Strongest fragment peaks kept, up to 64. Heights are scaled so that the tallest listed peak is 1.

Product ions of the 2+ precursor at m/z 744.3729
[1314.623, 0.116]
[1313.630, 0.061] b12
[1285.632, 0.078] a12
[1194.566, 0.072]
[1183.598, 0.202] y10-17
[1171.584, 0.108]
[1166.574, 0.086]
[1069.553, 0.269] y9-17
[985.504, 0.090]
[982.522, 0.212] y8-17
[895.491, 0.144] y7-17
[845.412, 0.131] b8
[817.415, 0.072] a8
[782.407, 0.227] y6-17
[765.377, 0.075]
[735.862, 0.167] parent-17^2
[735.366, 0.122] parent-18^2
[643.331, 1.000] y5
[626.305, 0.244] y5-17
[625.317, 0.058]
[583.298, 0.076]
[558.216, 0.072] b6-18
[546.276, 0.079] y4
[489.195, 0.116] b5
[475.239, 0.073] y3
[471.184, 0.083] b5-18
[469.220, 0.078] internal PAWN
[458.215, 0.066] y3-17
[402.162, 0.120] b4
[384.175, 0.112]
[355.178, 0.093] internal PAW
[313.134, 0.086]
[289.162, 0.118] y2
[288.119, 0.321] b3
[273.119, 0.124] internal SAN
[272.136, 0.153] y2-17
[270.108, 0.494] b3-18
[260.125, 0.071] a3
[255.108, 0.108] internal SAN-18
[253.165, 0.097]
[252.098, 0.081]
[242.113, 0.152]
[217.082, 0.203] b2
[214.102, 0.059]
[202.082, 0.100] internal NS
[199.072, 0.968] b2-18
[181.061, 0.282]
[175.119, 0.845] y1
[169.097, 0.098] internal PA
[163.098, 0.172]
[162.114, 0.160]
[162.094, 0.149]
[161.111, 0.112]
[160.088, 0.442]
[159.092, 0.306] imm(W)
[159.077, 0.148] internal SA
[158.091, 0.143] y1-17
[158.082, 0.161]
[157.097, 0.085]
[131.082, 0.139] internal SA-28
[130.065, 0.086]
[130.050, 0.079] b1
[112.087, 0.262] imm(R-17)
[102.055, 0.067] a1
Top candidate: (ac)-SSANSSLRPAWNR - 99%
Modified residues: acetylation on the N-terminus
Molecular formula: C62H98N22O21
Precursor mass error: +2.4 ppm
Explained intensity: 74%
Bond coverage: 10 of 12
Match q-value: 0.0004
Source protein: GYF domain-containing protein (PTTT1_LOCUS45594, A0A8J9SV53)
Species: Phaeodactylum tricornutum
Precursor neutral mass: 1486.731 Da

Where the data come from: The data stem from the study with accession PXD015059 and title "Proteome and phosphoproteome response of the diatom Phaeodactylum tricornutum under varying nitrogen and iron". Origin (species): Phaeodactylum tricornutum. Sample details: material: cells. Digestion: trypsin. For these measurements the instrument was LTQ Orbitrap Velos.